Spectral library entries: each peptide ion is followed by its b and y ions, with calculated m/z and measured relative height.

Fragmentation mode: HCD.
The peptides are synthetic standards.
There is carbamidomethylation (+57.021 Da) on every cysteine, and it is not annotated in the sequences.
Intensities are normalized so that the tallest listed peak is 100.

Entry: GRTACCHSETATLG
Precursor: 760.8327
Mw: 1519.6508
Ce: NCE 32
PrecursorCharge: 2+
      M/Z Rel. Int. annotation
=============================
 1231.494         6       b11
 1059.409         7        b9
  843.335        28        b7
  723.317        10    b13 2+
  666.775        71    b12 2+
  616.251        84    b11 2+
  580.732       100    b10 2+
  530.208        80     b9 2+
  465.687        20     b8 2+
  422.171        20     b7 2+
  386.215         6        b4

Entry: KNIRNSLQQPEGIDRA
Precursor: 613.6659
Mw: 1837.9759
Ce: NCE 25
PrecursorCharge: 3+
      M/Z Rel. Int. annotation
=============================
 1082.607        12        b9
 1013.501         3        y9
  954.548        14        b8
  885.442        12        y8
  855.948        25    y15 2+
  826.489         8        b7
  798.926         4    y14 2+
  797.421         3    b14 2+
  757.384        96        y7
  742.384         2    y13 2+
  713.405         1        b6
  660.331         8        y6
  654.855         7    b11 2+
  607.312         1    y11 2+
  590.333         8    b10 2+
  541.807       100     b9 2+
  531.289        14        y5
  507.254         3     y9 2+
  477.778        28     b8 2+
  474.267         2        y4
  443.225         5     y8 2+
  413.748         6     b7 2+
  379.196        46     y7 2+
  361.183         4        y3
  313.690         1     b5 2+
  246.156         5        y2

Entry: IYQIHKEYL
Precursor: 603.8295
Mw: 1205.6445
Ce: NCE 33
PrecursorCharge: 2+
      M/Z Rel. Int. annotation
=============================
  930.504        41        y7
  912.494        52        b7
  802.446        68        y6
  689.362        86        y5
  552.303        90        y4
  547.287       100     y8 2+
  456.751        53     b7 2+
  405.213        80        b3
  295.165        42        y2
  277.155        40        b2
  132.102        27        y1

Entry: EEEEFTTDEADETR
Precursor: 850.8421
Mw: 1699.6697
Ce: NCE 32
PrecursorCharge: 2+
      M/Z Rel. Int. annotation
=============================
 1442.592        11       y12
 1313.549        23       y11
 1184.507        59       y10
 1037.438       100        y9
  936.391        66        y8
  835.343        38        y7
  765.294         1        b6
  720.316        36        y6
  664.246         3        b5
  591.273        23        y5
  520.236        12        y4
  517.178         9        b4
  405.209        20        y3
  388.135        18        b3
  276.167        18        y2
  259.092        64        b2
  175.119         9        y1

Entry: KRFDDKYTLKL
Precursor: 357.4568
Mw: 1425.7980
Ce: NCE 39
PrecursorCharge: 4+
      M/Z Rel. Int. annotation
=============================
  790.421         6        b6
  662.326        62        b5
  637.392         4        y5
  547.299        16        b4
  474.329         7        y4
  432.272         9        b3
  373.281        11        y3
  331.666         5     b5 2+
  285.203         7        b2
  274.153         8     b4 2+
  260.197       100        y2
  187.144        58     y3 2+
  132.102        30        y1

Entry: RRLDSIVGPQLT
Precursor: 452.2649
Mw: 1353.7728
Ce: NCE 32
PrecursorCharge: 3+
      M/Z Rel. Int. annotation
=============================
 1122.638         1       b10
  897.526         2        b8
  840.505         1        b7
  741.437         1        b6
  628.353         1        b5
  618.365         4    b11 2+
  561.823       100    b10 2+
  541.320         6        b4
  497.793        13     b9 2+
  458.261         1        y4
  449.267        92     b8 2+
  426.294         1        b3
  420.756        14     b7 2+
  371.222         8     b6 2+
  314.680         4     b5 2+
  313.210         1        b2
  271.164         9     b4 2+
  233.150         7        y2
  157.108         1     b2 2+
  120.066        13        y1

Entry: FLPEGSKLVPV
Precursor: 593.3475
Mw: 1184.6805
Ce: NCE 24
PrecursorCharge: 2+
      M/Z Rel. Int. annotation
=============================
  971.556        16        b9
  925.535        17        y9
  872.488         1        b8
  828.483         1        y8
  759.404         1        b7
  699.440         2        y7
  642.419         1        y6
  631.309         1        b6
  555.386         1        y5
  544.277         1        b5
  534.808         1    b10 2+
  519.813         1    y10 2+
  487.255         1        b4
  486.282         1     b9 2+
  463.271       100     y9 2+
  436.747         1     b8 2+
  358.213         1        b3
  314.207         1        y3
  261.160         7        b2
  215.139        24        y2

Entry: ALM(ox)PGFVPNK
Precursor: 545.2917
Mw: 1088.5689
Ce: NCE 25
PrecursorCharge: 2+
      M/Z Rel. Int. annotation
=============================
  943.471         1        b9
  905.455         8        y8
  829.428         1        b8
  758.420       100        y7
  732.375         5        b7
  661.367         3        y6
  633.307         2        b6
  604.345         1        y5
  509.773         2     y9 2+
  486.238         1        b5
  457.277         4        y4
  453.231        42     y8 2+
  429.217         1        b4
  379.713         2     y7 2+
  358.208        26        y3
  332.164        31        b3
  261.156         1        y2
  185.128        12        b2
  147.113         1        y1

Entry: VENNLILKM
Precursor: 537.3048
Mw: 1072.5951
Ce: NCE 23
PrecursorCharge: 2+
      M/Z Rel. Int. annotation
=============================
  974.534        29        y8
  924.551        10        b8
  845.491       100        y7
  796.456        32        b7
  731.448        12        y6
  683.372        28        b6
  617.405        11        y5
  570.288        16        b5
  504.321        17        y4
  462.779        22     b8 2+
  391.237        31        y3
  343.161         7        b3
  278.153        51        y2
  229.118        59        b2
  150.058        39        y1

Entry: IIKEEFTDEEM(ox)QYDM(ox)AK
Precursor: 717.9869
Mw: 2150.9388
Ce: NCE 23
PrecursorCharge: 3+
      M/Z Rel. Int. annotation
=============================
 1392.529         1       y11
 1381.619         5       b11
 1291.482         6       y10
 1234.584        23       b10
 1176.455         6        y9
 1105.541        22        b9
 1047.412        20        y8
 1019.935         8    y16 2+
 1003.424         3    b16 2+
  976.499        27        b8
  967.905         3    b15 2+
  963.393        44    y15 2+
  918.370        53        y7
  899.345         4    y14 2+
  894.388         5    b14 2+
  861.472        19        b7
  836.874         6    b13 2+
  834.824         2    y13 2+
  771.334        81        y6
  770.303        13    y12 2+
  760.424        30        b6
  755.343        20    b12 2+
  696.768        11    y11 2+
  691.313        37    b11 2+
  646.245        10    y10 2+
  643.276       100        y5
  617.796        27    b10 2+
  613.356        25        b5
  588.731         7     y9 2+
  553.274        16     b9 2+
  524.210        22     y8 2+
  488.753        14     b8 2+
  484.313        12        b4
  480.212        66        y4
  459.688        59     y7 2+
  431.239         5     b7 2+
  386.171        10     y6 2+
  380.716         2     b6 2+
  365.185        19        y3
  355.270         4        b3
  322.141         1     y5 2+
  227.175        32        b2
  218.150        18        y2
  147.113        14        y1